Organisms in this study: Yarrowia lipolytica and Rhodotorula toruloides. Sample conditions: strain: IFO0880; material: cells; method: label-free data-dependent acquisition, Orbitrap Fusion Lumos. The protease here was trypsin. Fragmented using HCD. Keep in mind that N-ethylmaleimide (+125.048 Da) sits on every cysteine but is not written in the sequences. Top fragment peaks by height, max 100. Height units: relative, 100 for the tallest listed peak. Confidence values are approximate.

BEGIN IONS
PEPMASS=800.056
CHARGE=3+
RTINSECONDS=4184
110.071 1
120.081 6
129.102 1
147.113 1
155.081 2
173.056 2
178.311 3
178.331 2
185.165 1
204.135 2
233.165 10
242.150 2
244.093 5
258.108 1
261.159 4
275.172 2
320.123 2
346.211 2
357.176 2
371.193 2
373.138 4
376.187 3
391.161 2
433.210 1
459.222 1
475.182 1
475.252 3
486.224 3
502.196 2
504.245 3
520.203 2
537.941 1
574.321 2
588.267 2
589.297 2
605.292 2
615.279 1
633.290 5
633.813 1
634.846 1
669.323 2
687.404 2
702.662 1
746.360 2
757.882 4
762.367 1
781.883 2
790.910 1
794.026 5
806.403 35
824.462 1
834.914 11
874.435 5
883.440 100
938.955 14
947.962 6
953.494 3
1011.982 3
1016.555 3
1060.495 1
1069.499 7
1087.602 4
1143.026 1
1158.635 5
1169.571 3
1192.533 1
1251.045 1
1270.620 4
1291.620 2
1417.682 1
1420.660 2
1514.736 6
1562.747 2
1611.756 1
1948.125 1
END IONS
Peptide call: LFDGAEPGPPFTTDEHLVEAAGK [0.99]
PTMs: none
Formula: C108H160N26O36
Explained intensity: 82%
Measured neutral mass: 2397.146 Da
Peaks accounted for:
immonium H	110.071
immonium F	120.081
y1-H2O	129.102
y1	147.113
int. PG	155.081
int. DG	173.056
y2	204.135
a2	233.165
int. DGA	244.093
int. GAE	258.108
b2	261.159
y3	275.172
int. FDG	320.123
y4	346.211
int. VEAA	371.193
int. DGAE	373.138
b3	376.187
int. FDGA	391.161
b4	433.210
y5	475.252
b5	504.245
y6	574.321
a6	605.292
b6-H2O	615.279
b6	633.290
y7	687.404
y14++	757.882
y22+++	762.367
y15++	806.403
y8	824.462
y16++	834.914
y17-H2O++	874.435
y17++	883.440
y18-H2O++	938.955
y18++	947.962
y9	953.494
y20++	1011.982
y21-H2O++	1060.495
y21++	1069.499
y22++	1143.026
y11	1169.571
y12	1270.620
y13	1417.682
y14	1514.736